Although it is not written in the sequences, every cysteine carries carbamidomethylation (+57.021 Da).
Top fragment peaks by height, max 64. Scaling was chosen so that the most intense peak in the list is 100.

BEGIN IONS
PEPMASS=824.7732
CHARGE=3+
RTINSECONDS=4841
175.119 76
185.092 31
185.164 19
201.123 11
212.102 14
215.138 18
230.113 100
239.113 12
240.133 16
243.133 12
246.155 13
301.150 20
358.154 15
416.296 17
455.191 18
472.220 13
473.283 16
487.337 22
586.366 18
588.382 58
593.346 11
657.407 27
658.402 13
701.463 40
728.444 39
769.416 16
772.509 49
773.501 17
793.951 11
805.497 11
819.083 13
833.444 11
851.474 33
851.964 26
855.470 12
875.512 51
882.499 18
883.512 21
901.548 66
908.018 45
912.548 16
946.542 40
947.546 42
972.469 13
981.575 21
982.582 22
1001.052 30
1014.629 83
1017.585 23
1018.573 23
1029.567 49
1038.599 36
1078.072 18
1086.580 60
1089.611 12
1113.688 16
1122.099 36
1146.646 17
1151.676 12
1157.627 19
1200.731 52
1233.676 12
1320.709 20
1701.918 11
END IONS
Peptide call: SAAANGWLDEEKSVLEALTAIKR [99%]
PTMs: none
Elemental formula: C108H178N30O36
Calculated monoisotopic mass: 2471.3020 Da
Precursor error: -1.7 ppm
Matched intensity: 58%
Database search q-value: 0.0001
Observed mass: 2471.298 Da
Matched peaks: {"175.119": "y1", "416.296": "y3", "487.337": "y4", "588.382": "y5", "701.463": "y6", "772.509": "y7", "901.548": "y8", "1014.629": "y9", "1113.688": "y10", "1200.731": "y11", "793.951": "y14++", "1701.918": "y15", "851.474": "y15++", "908.018": "y16++", "1001.052": "y17++", "1029.567": "y18++", "1086.580": "y19++", "1122.099": "y20++", "1157.627": "y21++", "230.113": "b3", "301.150": "b4", "472.220": "b6", "1078.072": "y19-NH3++", "212.102": "b3-H2O", "455.191": "b6-NH3", "819.083": "parent-NH3+++", "215.138": "internal LT", "243.133": "internal LE"}

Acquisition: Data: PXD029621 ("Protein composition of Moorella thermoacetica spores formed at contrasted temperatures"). organism=Moorella thermoacetica ATCC 39073. Conditions of this sample: strain: ATCC 39073; material: spores; treatment: sporulation at 55 °C; medium: meat liver agar; extract: total spore protein extract. Peptides were generated by digestion with trypsin. The mass spectrometer used was Exactive Plus, with HCD as the fragmentation method.